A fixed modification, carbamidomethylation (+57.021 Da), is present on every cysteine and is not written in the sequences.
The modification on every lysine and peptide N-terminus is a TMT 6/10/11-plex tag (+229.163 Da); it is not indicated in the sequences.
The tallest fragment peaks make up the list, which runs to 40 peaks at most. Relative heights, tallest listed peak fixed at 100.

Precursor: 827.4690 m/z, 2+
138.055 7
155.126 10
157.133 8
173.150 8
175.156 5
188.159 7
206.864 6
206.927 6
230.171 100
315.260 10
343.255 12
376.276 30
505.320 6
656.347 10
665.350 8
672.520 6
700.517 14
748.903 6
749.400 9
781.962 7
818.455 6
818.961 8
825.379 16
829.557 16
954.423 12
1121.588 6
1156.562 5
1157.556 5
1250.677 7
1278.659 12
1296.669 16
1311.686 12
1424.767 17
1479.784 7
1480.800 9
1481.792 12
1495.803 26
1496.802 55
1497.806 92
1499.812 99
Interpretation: LKECCEK [likely, 80%] / IKECCEK [long shot, 20%]
I/L variants: identical fragment masses.
Assignments under the best match:
230.171  intact tag
376.276  y1+
829.557  b3+
825.379  y4+
700.517  b2+
1278.659  b6+
1311.686  y6+
954.423  y5+
343.255  b1+
656.347  y6++
315.260  a1+
665.350  y3+
818.961  prec-NH3++
505.320  y2+
672.520  a2+

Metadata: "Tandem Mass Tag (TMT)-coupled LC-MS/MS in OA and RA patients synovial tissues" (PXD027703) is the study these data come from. The sample is from Homo sapiens. Experimental condition: run type: fraction series; material: synovial tissue; mixed groups: rheumatoid arthritis pools and osteoarthritis pools; extract: high pH reversed-phase peptide fraction. Digestion enzyme: trypsin. Mass spectrometer: Q Exactive. Fragmentation method: HCD.